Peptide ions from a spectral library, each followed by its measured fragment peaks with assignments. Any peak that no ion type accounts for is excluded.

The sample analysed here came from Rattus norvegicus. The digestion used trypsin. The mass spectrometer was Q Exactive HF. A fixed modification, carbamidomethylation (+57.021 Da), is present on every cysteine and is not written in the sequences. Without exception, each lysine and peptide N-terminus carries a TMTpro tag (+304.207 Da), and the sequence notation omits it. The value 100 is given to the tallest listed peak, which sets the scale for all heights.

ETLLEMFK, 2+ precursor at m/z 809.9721
120.081 : 21 <imm. F>;
305.214 : 23 <tag ion>;
406.262 : 12 <a1>;
434.257 : 47 <b1>;
451.320 : 49 <y1>;
535.305 : 45 <b2>;
598.388 : 40 <y2>;
620.394 : 17 <a3>;
630.379 : 8 <b3-H2O>;
729.429 : 51 <y3>;
733.479 : 10 <a4>;
761.474 : 57 <b4>;
840.462 : 6 <y4-H2O>;
858.471 : 39 <y4>;
862.519 : 10 <a5>;
890.515 : 100 <b5>;
971.556 : 29 <y5>;
1021.556 : 49 <b6>;
1084.642 : 12 <y6>;
1140.631 : 7 <a7>;
1168.623 : 22 <b7>;
1185.688 : 15 <y7>
Match probability: 99%

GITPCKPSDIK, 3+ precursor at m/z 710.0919
305.214 : 25 <tag ion>;
362.236 : 20 <b1>;
447.325 : 12 <a2>;
451.320 : 35 <y1>;
475.320 : 29 <b2>;
564.404 : 43 <y2>;
576.367 : 54 <b3>;
679.431 : 9 <y3>;
690.393 : 9 <int PCK>;
766.464 : 10 <y4>;
805.458 : 8 <a5>;
833.451 : 11 <b5>;
863.515 : 100 <y5>;
989.503 : 13 <int PCKPSD>;
1237.758 : 20 <a6>;
1265.753 : 51 <b6>;
1295.817 : 11 <y6>;
1552.901 : 81 <y8>;
1564.865 : 52 <b9>;
1653.949 : 25 <y9>;
1677.946 : 13 <b10>
Match probability: 99%

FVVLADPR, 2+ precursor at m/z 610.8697
158.092 : 2 <y1-NH3>;
175.119 : 16 <y1>;
254.161 : 3 <y2-H2O>;
255.145 : 7 <y2-NH3>;
272.172 : 100 <y2>;
305.214 : 2 <tag ion>;
424.288 : 3 <a1>;
452.282 : 11 <b1>;
523.356 : 2 <a2>;
551.351 : 11 <b2>;
622.424 : 1 <a3>;
650.419 : 12 <b3>;
763.503 : 6 <b4>;
834.540 : 3 <b5>;
949.567 : 20 <b6>
Match probability: 99%